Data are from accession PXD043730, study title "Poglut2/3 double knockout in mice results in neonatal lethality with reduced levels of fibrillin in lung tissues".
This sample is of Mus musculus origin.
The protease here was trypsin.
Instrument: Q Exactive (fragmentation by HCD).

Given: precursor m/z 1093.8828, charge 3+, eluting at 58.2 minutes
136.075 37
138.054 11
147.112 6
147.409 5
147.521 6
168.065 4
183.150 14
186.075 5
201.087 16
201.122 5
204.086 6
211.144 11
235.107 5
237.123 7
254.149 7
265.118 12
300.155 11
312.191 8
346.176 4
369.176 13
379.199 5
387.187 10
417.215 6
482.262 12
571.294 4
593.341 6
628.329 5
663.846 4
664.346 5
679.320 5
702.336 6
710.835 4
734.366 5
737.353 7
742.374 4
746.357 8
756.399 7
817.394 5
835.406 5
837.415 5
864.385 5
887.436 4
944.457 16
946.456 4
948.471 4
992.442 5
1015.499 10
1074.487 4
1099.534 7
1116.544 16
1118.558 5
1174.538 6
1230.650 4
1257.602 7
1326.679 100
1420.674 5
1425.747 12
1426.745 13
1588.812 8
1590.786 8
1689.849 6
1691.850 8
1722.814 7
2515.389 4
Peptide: AEVSIQNNKDGTYAVTYVPLTAGMYTLTMK (0.99)
Error: +1.9 ppm; Bonds covered: 21 of 29; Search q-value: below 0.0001; Observed mass: 3278.627 Da
Annotation:
136.075	imm(Y)
147.112	y(1)
183.150	internal-PL-CO
201.087	b(2)
201.122	internal-SI
211.144	internal-PL
235.107	internal-YA
237.123	internal-TY-CO
265.118	internal-TY
300.155	b(3)
312.191	internal-PLT
369.176	b(4)-H2O
379.199	y(3)
387.187	b(4)
482.262	b(5)-H2O
571.294	internal-PLTAGM
593.341	y(5)
628.329	b(6)
663.846	y(12)(2+)
664.346	y(12)(2+) M+1
702.336	b(13)-NH3(2+)
710.835	b(13)(2+)
737.353	b(14)-H2O(2+)
742.374	b(7)
746.357	b(14)(2+)
756.399	y(6)
837.415	b(16)-H2O(2+)
887.436	y(7)
944.457	y(8)
1015.499	y(9)
1099.534	b(10)
1116.544	y(10)
1257.602	b(12)
1326.679	y(12)
1420.674	b(13)
1425.747	y(13)
1426.745	y(13) M+1
1588.812	y(14)
1590.786	b(15)
1689.849	y(15)
1691.850	b(16)